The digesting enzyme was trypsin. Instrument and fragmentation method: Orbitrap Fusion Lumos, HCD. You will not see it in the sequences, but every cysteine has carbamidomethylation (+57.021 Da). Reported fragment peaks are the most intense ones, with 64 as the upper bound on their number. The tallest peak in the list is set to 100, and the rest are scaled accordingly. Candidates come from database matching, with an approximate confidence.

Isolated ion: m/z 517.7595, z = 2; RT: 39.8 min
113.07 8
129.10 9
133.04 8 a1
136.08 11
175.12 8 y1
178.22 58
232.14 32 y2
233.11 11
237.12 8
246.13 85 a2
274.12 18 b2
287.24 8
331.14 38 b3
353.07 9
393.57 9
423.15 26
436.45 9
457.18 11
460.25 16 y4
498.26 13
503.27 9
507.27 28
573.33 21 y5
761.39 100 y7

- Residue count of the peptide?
  Its length is 9 residues.

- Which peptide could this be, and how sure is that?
  CLGMLIDGR
Conf.: 99%
Other possibilities: none found

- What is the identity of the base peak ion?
  At m/z 761.39 the ion is y7, which denotes the last 7 residues (GMLIDGR), charge 1+.

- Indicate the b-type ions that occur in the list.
  b2 and b3.

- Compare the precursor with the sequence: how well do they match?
  The m/z should be 517.7597 in theory, so the error is -0.4 ppm.

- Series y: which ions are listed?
  y1, y2, y4, y5 and y7.